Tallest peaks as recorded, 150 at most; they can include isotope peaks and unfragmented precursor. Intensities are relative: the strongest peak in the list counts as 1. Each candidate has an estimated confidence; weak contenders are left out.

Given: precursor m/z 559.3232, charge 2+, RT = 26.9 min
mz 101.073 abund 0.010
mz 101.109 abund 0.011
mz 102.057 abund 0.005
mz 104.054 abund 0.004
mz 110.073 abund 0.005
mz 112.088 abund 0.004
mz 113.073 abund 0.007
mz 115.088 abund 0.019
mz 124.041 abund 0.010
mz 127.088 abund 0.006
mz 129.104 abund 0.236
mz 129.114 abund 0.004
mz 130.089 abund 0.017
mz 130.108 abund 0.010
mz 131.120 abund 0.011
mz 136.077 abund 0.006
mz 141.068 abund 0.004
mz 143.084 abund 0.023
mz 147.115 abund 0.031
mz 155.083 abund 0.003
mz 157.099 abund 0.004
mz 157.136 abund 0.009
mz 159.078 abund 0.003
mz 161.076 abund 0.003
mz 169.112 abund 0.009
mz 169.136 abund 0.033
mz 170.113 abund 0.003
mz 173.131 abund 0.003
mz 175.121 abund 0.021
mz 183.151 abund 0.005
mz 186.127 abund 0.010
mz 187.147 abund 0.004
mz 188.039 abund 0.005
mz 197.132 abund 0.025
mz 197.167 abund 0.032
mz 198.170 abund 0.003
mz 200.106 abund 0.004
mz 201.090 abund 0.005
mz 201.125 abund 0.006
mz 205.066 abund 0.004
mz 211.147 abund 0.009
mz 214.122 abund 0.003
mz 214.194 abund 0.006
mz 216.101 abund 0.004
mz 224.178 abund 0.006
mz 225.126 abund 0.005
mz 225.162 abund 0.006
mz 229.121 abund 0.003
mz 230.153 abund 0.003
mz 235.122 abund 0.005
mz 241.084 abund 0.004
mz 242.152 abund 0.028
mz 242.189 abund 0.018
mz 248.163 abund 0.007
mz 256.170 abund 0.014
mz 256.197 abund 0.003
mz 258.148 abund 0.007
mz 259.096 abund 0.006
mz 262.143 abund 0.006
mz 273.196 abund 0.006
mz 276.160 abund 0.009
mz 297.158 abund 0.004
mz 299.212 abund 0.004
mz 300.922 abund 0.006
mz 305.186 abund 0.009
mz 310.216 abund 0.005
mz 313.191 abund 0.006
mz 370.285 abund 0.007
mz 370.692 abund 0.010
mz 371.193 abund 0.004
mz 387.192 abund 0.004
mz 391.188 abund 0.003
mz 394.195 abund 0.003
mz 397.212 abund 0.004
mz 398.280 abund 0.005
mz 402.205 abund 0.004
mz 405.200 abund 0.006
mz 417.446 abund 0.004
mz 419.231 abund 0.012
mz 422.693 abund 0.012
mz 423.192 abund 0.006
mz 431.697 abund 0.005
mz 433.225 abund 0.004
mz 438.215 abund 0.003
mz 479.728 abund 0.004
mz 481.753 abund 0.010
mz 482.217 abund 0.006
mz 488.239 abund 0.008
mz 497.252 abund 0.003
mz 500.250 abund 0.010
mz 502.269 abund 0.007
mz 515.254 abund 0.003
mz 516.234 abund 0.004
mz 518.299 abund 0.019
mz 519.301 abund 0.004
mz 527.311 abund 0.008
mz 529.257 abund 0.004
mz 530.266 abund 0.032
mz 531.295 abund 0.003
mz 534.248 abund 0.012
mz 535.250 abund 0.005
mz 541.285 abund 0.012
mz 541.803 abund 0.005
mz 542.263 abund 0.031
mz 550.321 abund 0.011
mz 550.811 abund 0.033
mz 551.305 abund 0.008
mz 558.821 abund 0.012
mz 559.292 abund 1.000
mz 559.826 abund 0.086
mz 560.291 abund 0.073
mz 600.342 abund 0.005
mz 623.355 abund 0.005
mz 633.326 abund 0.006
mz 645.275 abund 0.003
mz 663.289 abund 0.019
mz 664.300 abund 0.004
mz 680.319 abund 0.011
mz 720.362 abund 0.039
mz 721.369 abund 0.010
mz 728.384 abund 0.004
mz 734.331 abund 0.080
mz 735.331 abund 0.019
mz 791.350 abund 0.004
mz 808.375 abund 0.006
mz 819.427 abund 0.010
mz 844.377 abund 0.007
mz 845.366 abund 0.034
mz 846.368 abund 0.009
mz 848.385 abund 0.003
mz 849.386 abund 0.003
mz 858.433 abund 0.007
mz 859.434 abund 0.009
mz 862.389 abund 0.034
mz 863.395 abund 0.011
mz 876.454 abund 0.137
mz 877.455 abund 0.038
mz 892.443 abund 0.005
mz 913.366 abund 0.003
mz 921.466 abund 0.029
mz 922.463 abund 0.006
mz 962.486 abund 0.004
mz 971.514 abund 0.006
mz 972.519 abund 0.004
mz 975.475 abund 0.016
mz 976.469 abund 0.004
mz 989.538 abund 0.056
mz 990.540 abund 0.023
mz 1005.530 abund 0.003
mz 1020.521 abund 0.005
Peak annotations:
- y1 +K, 147.115
- y2 +T, 248.163
- y3 +G, 305.186
- y4 +N, 419.231
- y5 +V, 518.299
- y6 +D, 633.326
- y7 +S, 720.362
- y8 +V, 819.427
- y9 +G, 876.454
- y10 +I, 989.538
- b2 +KI, 242.189
- b3 +G, 299.212
- b4 +V, 398.280
- b6 +SD, 600.342
- y1-18, 129.104
- y1-17, 130.089
- y2-18, 230.153
- y4-17, 402.205
- y9-18, 858.433
- y9-17, 859.434
- b2-18, 224.178
- b2-17, 225.162
- a1, 101.109
- a2, 214.194
- a4, 370.285
- prec-18^2, 550.321
- prec-17^2, 550.811
- y1-18 13C, 130.108
- y5 13C, 519.301
- y7 13C, 721.369
- y9 13C, 877.455
- y10 13C, 990.540
Candidate: KIGVSDVNGTK
Confidence: confident
PTMs: none
Formula: C47H84N14O17
Calculated monoisotopic mass: 1116.6139 Da
Error: +16.1 ppm
Backbone bonds with an ion: 10 of 10
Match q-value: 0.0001
Source protein: ATP-dependent Clp protease ATP-binding subunit (RAK27_12115, A0AAW9JXQ5)
Precursor neutral mass: 1116.632 Da
Likely interfering peptide: AALQAEEEEK/2 at m/z 559.28, with b2 143.084, b3 256.170, y2 276.160, y3 405.200, y4 534.248, y5 663.289, y6 734.331, y7 862.389, y8 975.475

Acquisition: The digestion used trypsin. The mass spectrometer used was Q Exactive HF-X, with HCD as the fragmentation method.